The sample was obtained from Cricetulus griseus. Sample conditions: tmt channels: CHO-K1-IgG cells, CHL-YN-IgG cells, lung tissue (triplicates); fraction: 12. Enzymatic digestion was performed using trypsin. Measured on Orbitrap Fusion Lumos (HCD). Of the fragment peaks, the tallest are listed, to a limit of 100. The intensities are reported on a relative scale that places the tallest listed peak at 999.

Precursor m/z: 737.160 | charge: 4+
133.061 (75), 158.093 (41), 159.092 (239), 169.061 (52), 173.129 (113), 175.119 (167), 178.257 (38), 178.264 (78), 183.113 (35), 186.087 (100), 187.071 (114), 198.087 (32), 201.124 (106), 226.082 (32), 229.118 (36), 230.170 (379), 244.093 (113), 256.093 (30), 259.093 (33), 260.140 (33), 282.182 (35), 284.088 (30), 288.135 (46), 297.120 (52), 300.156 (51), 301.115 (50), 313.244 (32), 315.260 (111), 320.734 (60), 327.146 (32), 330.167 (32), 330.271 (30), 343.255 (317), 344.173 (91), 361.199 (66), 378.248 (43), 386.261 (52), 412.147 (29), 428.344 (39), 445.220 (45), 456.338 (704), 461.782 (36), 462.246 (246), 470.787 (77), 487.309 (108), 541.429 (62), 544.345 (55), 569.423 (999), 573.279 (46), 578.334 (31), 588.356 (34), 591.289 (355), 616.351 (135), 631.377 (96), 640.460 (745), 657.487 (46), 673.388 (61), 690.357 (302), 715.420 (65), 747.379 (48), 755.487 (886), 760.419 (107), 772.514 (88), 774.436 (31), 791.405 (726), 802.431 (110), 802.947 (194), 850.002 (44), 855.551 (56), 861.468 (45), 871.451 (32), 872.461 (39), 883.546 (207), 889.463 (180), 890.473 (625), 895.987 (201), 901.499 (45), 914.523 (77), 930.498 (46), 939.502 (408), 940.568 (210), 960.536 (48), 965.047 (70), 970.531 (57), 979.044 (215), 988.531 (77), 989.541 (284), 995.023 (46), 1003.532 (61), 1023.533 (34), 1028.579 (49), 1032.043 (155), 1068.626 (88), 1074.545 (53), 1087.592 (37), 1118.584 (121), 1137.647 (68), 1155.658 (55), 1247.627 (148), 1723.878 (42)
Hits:
- (+229.16)-ILLADQGQSWK(+229.16)EEVVTVETWR (prob. 0.99)
PTMs: a TMT 6/10/11-plex tag on the N-terminus and a TMT 6/10/11-plex tag on K11
Elemental formula: C128[13C]8H215N31[15N]2O39
Backbone bonds with an ion: 20 of 20
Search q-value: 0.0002
Stretches of unproven order: none
Labelled peaks:
y_1 175.119
y_2 361.199
y_3 462.246
y_4 591.289
y_5 690.357
y_6 791.405
y_7 890.473
y_8 989.541
y_9 1118.584
y_10 1247.627
y_11^2+ 802.947
y_12^2+ 895.987
y_13^2+ 939.502
y_14^2+ 1003.532
y_15^2+ 1032.043
b_1 343.255
b_2 456.338
b_3 569.423
b_4 640.460
b_5 755.487
b_6 883.546
b_7 940.568
b_8 1068.626
b_9 1155.658
b_11^2+ 850.002
b_12^2+ 914.523
b_13^2+ 979.044
b_14^2+ 1028.579
y_1-NH3 158.093
y_2-NH3 344.173
y_3-NH3 445.220
y_4-H2O 573.279
y_7-H2O 872.461
y_13-H2O^2+ 930.498
y_14-NH3^2+ 995.023
y_15-NH3^2+ 1023.533
b_9-H2O 1137.647
b_13-NH3^2+ 970.531
a_1 315.260
a_2 428.344
a_3 541.429
a_6 855.551
int VT-CO 173.129
int VT-H2O 183.113
int QG 186.087
int AD 187.071
int VT 201.124
int EV 229.118
int DQ 244.093
int EE 259.093
int TW-CO 260.140
int TW 288.135
int LAD 300.156
int DQG 301.115
int TVE 330.167
int K(+229.16)E 487.309
int WK(+229.16) 544.345
int K(+229.16)EE 616.351
int SWK(+229.16) 631.377
int WK(+229.16)E 673.388
int K(+229.16)EEV 715.420
int SWK(+229.16)E 760.419
int WK(+229.16)EE 802.431
Imm-W 159.092
cleaved tag 230.170